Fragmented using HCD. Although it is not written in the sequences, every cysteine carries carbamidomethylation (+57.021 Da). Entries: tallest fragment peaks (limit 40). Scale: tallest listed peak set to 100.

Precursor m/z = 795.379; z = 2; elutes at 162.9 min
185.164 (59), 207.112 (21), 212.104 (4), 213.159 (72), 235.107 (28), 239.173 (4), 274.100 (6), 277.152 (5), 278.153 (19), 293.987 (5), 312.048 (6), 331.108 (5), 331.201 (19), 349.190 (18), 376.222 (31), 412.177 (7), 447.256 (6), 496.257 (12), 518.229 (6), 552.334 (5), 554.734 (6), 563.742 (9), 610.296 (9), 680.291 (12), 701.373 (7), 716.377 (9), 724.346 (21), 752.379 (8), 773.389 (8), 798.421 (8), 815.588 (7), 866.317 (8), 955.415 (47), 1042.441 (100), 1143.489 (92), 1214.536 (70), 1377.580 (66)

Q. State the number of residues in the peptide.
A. The peptide is 14 residues long.

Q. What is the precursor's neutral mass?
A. 1588.743 Da, where the mass equals 2 times (m/z − 1.00728).

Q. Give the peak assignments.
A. {"a2": 185.164, "int(YA-28)": 207.112, "b2": 213.159, "int(YA)": 235.107, "int(LY)": 277.152, "y2": 278.153, "y3": 349.190, "b3": 376.222, "b4": 447.256, "y4": 496.257, "y10-17^2+": 563.742, "y5": 610.296, "y12-18^2+": 680.291, "y6": 724.346, "y8": 955.415, "y9": 1042.441, "y10": 1143.489, "y11": 1214.536, "y12": 1377.580}

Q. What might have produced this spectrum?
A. VLYATSCANNFAMK
Probability correct: 99%
Lower-ranked matches: nothing close

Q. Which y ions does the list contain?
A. y2, y3, y4, y5, y6, y8, y9, y10, y11 and y12.

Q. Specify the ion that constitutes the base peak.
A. The peak at m/z 1042.441 belongs to y9, i.e. the last 9 residues (SCANNFAMK), charge 1+.

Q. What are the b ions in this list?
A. b2, b3 and b4.